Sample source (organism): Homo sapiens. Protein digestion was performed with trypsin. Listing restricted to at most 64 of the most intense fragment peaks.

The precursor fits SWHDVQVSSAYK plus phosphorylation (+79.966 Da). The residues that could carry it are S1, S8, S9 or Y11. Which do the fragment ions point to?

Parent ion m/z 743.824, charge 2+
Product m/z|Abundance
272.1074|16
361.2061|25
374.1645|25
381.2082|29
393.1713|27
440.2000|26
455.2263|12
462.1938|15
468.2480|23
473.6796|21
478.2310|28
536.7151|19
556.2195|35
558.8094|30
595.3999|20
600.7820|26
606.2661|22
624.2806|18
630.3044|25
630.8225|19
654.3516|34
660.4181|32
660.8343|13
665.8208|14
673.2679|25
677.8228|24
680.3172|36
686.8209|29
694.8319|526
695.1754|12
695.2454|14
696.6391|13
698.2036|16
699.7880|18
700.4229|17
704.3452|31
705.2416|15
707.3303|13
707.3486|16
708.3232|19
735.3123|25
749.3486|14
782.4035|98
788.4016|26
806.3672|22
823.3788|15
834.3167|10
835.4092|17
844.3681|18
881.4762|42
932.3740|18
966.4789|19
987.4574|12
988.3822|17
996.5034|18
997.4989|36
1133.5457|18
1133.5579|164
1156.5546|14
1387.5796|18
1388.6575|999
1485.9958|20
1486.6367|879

Checked against y7 at 782.4035, y8 at 881.4762 and y10 at 1133.5579: S1 fits, no fit for S8. It is S1, and not S9, that fits y7 at 782.4035, y8 at 881.4762 and y10 at 1133.5579. Agreement with y7 at 782.4035, y8 at 881.4762 and y10 at 1133.5579 is found for S1 but not for Y11. Localized to S1: S[+79.9663]WHDVQVSSAYK.

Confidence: 99%
Fragment annotation: y3 +AYK 381.2082, y4 +S 468.2480, y6 +VS 654.3516, y7 +Q 782.4035, y8 +V 881.4762, y9 +D 996.5034, y10 +H 1133.5579, b5 705.2416, b7 +QV 932.3740, b3-H3PO4 393.1713, prec-H3PO4(2+) 694.8319, prec-NH3(2+) 735.3123, prec 1486.6367